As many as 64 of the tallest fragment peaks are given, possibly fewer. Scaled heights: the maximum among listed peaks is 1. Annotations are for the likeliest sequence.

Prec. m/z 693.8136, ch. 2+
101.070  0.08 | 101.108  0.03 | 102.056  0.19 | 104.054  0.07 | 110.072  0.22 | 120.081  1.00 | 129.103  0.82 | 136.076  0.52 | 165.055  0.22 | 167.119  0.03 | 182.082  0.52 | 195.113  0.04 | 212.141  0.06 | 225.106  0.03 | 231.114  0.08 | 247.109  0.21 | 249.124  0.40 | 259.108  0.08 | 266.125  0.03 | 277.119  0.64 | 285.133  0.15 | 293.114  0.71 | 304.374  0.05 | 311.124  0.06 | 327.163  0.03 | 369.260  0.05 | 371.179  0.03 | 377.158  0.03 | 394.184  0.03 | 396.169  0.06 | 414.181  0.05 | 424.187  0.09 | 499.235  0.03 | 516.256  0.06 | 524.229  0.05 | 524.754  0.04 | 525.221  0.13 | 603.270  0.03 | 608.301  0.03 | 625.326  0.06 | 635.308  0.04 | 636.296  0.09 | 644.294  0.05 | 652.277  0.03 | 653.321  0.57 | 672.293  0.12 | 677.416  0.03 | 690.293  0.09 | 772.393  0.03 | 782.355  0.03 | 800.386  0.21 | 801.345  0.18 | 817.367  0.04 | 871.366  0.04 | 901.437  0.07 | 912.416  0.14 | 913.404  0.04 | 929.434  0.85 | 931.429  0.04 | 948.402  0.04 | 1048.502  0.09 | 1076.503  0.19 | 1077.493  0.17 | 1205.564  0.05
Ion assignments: 182.082 y1 | 311.124 y2 | 871.366 y6 | 516.256 b4 | 653.321 b5 | 327.163 b5++ | 800.386 b6 | 929.434 b7 | 1076.503 b8 | 1205.564 b9 | 603.270 b9++ | 293.114 y2-H2O | 371.179 b3-NH3 | 499.235 b4-NH3 | 635.308 b5-H2O | 636.296 b5-NH3 | 912.416 b7-NH3 | 101.108 a1 | 625.326 a5 | 772.393 a6 | 901.437 a7 | 1048.502 a8 | 249.124 FE-CO internal | 259.108 FE-H2O internal | 266.125 QH internal | 277.119 FE internal | 285.133 HF internal | 394.184 QQH internal | 396.169 HFE-H2O internal | 414.181 HFE internal | 424.187 FEF internal | 101.070 Q immonium | 102.056 E immonium | 104.054 M immonium | 110.072 H immonium | 120.081 F immonium | 136.076 Y immonium
Rank 1: KMQQHFEFEY - high, 99%
Formula: C64H87N15O18S | Monoisotopic mass: 1385.6074 Da | Error: +3.8 ppm | Intensity explained: 73% | Source protein: Asparagine synthetase [glutamine-hydrolyzing] (ASNS, P08243) | Precursor neutral mass: 1385.613 Da | Residues whose order the peaks leave open: K1-Q4

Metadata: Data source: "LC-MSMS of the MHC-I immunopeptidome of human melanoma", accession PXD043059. The sample analysed here came from Homo sapiens. The sample: extract: MHC class I immunoprecipitated peptides. Keep in mind that nobody digested this sample with a protease before measuring it. The peptides were measured on orbitrap.